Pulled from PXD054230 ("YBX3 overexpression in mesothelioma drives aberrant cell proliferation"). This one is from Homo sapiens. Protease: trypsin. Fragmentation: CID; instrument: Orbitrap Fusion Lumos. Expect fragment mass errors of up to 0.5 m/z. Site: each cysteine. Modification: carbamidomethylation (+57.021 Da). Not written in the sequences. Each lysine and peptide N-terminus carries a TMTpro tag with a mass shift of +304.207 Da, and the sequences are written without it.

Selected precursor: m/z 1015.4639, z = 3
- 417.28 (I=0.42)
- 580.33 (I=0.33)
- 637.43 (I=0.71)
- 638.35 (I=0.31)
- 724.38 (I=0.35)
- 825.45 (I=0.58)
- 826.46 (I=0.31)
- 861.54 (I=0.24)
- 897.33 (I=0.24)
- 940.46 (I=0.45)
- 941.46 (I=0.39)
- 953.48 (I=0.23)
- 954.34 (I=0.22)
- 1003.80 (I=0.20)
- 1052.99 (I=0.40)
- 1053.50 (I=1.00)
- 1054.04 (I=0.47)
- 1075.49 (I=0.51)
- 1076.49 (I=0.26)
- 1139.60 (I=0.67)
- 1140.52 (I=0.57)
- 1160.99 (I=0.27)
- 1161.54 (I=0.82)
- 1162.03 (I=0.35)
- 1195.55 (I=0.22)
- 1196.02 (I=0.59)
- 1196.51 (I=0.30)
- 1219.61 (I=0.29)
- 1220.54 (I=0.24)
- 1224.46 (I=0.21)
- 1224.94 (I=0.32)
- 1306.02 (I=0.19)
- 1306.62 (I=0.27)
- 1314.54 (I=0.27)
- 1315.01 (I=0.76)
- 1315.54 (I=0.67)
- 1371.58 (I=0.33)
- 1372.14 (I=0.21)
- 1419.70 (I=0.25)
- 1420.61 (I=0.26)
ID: AYEEDYGSSLEEDIQADTSGYLER
Certainty: 0.90
Modifications: only the fixed ones; Monoisotopic mass: 3043.3743 Da; Precursor mass error: -1.5 ppm; Share of listed intensity explained: 59%; Bonds covered: 13 of 23; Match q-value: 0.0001; Residues whose order the peaks leave open: A1-Y6, G7-S8, E11-D13, Q15-A16, E23-R24
Ion assignments:
* 417.28 = y3
* 580.33 = y4
* 637.43 = y5
* 638.35 = y5 iso1
* 724.38 = y6
* 825.45 = y7
* 826.46 = y7 iso1
* 897.33 = b13++
* 940.46 = y8
* 953.48 = b14++
* 1052.99 = b16++
* 1075.49 = b6
* 1076.49 = b6 iso1
* 1139.60 = y10
* 1140.52 = y10 iso1
* 1160.99 = b18++
* 1195.55 = b19-H2O++
* 1219.61 = b8
* 1220.54 = b8 iso1
* 1306.62 = b9
* 1315.01 = b21++
* 1371.58 = b22++
* 1419.70 = b10
* 1420.61 = b10 iso1